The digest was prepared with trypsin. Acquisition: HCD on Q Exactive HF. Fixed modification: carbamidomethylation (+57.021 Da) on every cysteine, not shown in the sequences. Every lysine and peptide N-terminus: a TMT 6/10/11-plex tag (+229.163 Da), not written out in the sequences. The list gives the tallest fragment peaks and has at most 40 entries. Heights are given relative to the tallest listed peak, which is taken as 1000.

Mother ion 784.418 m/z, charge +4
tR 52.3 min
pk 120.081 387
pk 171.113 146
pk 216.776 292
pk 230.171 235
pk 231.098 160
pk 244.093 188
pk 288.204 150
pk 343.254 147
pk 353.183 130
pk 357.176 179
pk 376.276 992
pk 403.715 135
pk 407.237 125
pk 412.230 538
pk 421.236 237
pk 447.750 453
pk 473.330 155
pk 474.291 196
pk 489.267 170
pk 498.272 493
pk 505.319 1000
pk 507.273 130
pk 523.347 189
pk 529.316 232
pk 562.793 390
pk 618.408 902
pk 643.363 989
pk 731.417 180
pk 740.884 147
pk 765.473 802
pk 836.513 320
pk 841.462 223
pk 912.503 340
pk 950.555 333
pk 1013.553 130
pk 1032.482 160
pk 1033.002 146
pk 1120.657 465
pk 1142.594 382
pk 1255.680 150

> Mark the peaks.
y1 at 376.28; y2 at 505.32; y3 at 618.41; y4 at 765.47; y5 at 836.51; y6 at 950.56; y8 at 1120.66; b3 at 529.32; b4 at 643.36; b6 at 841.46; b7 at 912.50; b8 at 1013.55; b9 at 1142.59; b10 at 1255.68; internal-AV at 171.11; internal-TE at 231.10; internal-EN at 244.09; internal-IQD at 357.18; immonium F at 120.08; whole tag at 230.17

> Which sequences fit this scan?
AVENPTATEIQDVCSAVGLNAFLEK, 99%

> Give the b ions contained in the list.
b3, b4, b6, b7, b8, b9 and b10.

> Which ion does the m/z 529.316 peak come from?
The signal at m/z 529.316 is annotated b3: the first 3 residues (AVE), charge 1+.

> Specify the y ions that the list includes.
y1, y2, y3, y4, y5, y6 and y8.

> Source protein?
Signal recognition particle 19 kDa protein (Srp19, A0A8I6AFH8), residues 40 to 64.